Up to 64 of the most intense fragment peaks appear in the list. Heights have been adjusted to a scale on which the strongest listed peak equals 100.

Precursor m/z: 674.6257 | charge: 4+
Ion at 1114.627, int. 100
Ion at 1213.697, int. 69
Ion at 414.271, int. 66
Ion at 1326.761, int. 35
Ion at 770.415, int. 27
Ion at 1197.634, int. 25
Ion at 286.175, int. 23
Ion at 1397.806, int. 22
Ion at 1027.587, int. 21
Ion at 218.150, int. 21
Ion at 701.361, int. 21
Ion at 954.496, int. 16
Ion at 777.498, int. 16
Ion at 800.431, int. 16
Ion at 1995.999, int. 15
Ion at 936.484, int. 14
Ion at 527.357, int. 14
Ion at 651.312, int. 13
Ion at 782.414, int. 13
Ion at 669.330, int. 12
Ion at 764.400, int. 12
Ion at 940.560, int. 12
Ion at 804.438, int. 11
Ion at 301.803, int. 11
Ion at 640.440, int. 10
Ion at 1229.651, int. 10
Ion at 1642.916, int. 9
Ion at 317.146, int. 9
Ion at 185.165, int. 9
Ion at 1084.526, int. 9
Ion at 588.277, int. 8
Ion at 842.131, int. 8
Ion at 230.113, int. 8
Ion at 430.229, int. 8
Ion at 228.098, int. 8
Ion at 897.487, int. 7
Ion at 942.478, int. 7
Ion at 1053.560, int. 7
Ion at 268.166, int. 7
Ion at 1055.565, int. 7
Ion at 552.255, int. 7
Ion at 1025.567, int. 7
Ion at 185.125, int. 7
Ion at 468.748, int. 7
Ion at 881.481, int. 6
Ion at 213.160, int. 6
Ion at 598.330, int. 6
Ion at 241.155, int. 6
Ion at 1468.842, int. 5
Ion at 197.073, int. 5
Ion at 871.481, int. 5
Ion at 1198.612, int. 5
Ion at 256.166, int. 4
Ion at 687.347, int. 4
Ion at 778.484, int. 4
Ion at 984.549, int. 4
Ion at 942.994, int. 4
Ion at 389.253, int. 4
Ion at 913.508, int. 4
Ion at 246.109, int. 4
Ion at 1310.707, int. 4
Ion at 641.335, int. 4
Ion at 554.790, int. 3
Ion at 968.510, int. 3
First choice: TAIVDRNPSVSSAALVSSYHLLPVAK (prob. 0.99)
Modifications: none; Precursor error: +1.2 ppm; Residues the ladder does not order: T1-I3, V4-N7, P8-S9, P23-V24, A25-K26
Ion assignments: int. IV-CO = 185.165; int. IV = 213.160; y(2) = 218.150; int. SSA-H2O = 228.098; int. SAA = 230.113; int. SSA = 246.109; int. AAL = 256.166; b(3)-H2O = 268.166; b(3) = 286.175; int. SSAA = 317.146; y(7)++ = 389.253; y(4) = 414.271; b(9)-H2O++ = 468.748; y(5) = 527.357; y(6) = 640.440; b(13)-NH3++ = 641.335; b(7) = 770.415; y(7) = 777.498; b(9)-H2O = 936.484; y(8) = 940.560; b(9) = 954.496; a(10) = 1025.567; y(9) = 1027.587; b(10) = 1053.560; y(10) = 1114.627; y(11) = 1213.697; y(12) = 1326.761; y(13) = 1397.806; y(14) = 1468.842; y(16) = 1642.916

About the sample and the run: Species of origin: Sordaria macrospora. Conditions of this sample: strain: R19027 (wild type); genotype: wild type; genome: PRJNA391581; material: mycelium; time: 7 days; medium: BMM liquid medium; method: trypsin digestion, pH 8. The proteins were cleaved with trypsin.